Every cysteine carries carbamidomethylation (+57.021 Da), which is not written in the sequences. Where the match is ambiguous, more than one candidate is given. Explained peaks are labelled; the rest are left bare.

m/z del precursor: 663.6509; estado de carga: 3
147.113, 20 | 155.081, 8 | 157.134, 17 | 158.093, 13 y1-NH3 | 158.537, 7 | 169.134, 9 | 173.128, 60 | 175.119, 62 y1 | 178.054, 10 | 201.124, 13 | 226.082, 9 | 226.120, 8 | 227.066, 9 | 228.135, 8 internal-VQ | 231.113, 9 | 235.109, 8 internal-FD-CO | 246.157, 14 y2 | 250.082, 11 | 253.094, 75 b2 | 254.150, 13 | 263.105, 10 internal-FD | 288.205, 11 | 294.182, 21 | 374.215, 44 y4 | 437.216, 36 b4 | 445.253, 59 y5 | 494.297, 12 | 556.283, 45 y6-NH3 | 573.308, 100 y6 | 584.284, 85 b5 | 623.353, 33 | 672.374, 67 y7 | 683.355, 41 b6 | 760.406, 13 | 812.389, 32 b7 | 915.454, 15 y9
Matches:
  HDIAFVEFDNEVQAGAAR: 0.99
Mods: none; Elemental formula: C87H129N25O29; Calculated monoisotopic mass: 1987.9388 Da; Error: -4.0 ppm; Intensity explained: 71%; Backbone bonds with an ion: 12 of 17; From protein: U1 small nuclear ribonucleoprotein A (SNRPA, P09012); Position in protein: 244-261; Protein's organism: Homo sapiens; Precursor neutral mass: 1987.931 Da; Residues the ladder does not order: H1-D2, I3-A4, F8-D9, N10-E11, G15-A16

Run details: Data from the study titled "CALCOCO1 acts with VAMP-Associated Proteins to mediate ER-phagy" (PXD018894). The sample material stems from Homo sapiens. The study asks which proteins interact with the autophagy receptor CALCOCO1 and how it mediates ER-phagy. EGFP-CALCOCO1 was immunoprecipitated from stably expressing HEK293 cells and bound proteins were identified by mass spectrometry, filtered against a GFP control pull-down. Cleaved with trypsin. Setup: Q Exactive, HCD.